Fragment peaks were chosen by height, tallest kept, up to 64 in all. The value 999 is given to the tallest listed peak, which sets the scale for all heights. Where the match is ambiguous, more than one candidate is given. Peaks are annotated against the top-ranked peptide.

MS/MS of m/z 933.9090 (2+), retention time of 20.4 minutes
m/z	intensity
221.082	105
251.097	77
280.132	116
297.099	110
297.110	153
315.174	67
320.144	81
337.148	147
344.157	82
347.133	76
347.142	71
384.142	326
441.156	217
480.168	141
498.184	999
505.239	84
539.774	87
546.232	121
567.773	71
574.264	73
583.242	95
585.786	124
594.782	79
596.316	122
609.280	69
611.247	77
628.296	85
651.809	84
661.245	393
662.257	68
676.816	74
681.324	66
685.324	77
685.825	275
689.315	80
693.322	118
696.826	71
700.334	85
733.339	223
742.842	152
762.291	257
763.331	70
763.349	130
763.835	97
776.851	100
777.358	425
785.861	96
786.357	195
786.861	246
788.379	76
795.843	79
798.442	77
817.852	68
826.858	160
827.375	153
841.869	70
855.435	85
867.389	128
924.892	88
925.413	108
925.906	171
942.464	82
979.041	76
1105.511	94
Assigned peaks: 297.110 y2 +YD | 384.142 y3 +S | 441.156 y4 +G | 498.184 y5 +G | 661.245 y6 +Y | 762.291 y7 +T | 826.858 y15++ | 596.316 b5 | 855.435 b8 +TTG | 942.464 b9 +S | 1105.511 b10 +Y | 685.324 b12++ +TY | 785.861 b15++ +GGS | 867.389 b16++ +Y | 480.168 y5-H2O | 817.852 y15-H2O++ | 594.782 b11-H2O++ | 676.816 b12-NH3++ | 733.339 b14-H2O++ | 776.851 b15-H2O++ | 777.358 b15-NH3++ | 924.892 precursor-H2O++ | 925.413 precursor-NH3++
Sequence: VDQPRTTGSYTYGGSYD [0.99]
Modifications: none
Formula: C80H115N21O31
Error: -1.8 ppm
Intensity explained: 51%
Cleavages seen: 11 of 16
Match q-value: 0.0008
Protein match: Oleosin (LOC101488878, A0A1S2Y8R4)
Position in protein: 2-18
Organism: Cicer arietinum
Precursor neutral mass: 1865.803 Da
Stretches of unproven order: V1-D2, Q3-R5, T6-G8

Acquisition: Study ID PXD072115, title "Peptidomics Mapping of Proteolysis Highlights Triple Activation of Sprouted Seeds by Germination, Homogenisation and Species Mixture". The data come from timsTOF Pro.